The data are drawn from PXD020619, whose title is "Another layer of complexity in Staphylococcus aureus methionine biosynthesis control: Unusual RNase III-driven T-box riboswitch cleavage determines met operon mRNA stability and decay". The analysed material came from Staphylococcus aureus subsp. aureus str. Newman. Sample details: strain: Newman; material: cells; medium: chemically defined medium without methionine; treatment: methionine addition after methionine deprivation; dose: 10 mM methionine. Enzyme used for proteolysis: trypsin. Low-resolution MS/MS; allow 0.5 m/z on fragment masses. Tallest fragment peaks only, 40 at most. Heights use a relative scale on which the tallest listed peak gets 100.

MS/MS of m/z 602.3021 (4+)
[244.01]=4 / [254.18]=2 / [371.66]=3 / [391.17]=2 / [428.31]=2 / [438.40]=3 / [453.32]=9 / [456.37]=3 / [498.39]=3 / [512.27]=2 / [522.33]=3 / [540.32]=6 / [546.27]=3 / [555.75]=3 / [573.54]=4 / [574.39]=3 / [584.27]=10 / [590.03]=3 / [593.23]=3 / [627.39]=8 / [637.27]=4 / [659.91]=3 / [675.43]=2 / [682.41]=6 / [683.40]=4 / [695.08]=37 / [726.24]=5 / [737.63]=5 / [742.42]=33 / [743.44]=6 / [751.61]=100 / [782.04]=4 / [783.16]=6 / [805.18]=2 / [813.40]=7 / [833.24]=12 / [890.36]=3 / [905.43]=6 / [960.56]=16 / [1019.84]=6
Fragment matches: 498.39 y4 | 627.39 y5 +E | 742.42 y6 +D | 905.43 y7 +Y | 453.32 y7^2 | 695.08 b12^2 | 833.24 b14^2 +LY | 890.36 b15^2 +D | 751.61 b13^2 or b19^3 | 743.44 y6 M+1
Suggested sequence: MAHNNTIQHLLDLYDEEITK[+8.0142]
Chance of being right: 90%
Mods: a heavy SILAC label on K20
Error: +0.7 ppm
Intensity explained: 63%
Cleavages seen: 5 of 19
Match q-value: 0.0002
Observed mass: 2405.179 Da
Residues whose order the peaks leave open: M1-D12, E17-K20